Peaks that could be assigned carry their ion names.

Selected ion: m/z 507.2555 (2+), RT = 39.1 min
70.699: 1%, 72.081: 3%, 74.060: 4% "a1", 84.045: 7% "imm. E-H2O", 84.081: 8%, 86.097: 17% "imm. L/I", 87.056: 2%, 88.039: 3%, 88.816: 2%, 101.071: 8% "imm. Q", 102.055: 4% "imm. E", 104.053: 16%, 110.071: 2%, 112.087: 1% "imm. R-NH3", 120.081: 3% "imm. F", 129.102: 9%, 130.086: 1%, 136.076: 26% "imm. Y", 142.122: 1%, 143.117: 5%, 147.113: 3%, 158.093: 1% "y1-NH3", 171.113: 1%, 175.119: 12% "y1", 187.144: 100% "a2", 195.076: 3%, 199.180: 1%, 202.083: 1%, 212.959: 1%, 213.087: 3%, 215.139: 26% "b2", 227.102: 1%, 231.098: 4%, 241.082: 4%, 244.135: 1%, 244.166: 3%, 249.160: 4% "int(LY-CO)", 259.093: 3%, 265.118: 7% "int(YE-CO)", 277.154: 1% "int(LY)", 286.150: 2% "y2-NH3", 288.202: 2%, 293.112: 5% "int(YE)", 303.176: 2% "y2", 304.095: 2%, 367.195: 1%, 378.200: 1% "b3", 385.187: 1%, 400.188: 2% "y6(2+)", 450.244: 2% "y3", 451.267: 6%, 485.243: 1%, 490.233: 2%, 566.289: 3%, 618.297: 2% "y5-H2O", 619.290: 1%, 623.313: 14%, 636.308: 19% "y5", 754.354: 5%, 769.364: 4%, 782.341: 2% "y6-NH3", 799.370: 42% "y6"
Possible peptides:
1. TLYEGFQR (0.99)
Calculated monoisotopic mass: 1012.4978 Da | Share of listed intensity explained: 71% | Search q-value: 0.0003
Another precursor seems to contribute: EEMGDYIR (2+), giving b2 259.09, y2 288.20, y3 451.27, y4 566.29, y5 623.31, y6 754.35

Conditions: The analysed material came from Bos taurus. Sample details: strain: German Holstein; material: kidney cortex and medulla; medium: total mixed ration, 15% crude protein. The digesting enzyme was trypsin. Instrument of acquisition: Q Exactive HF.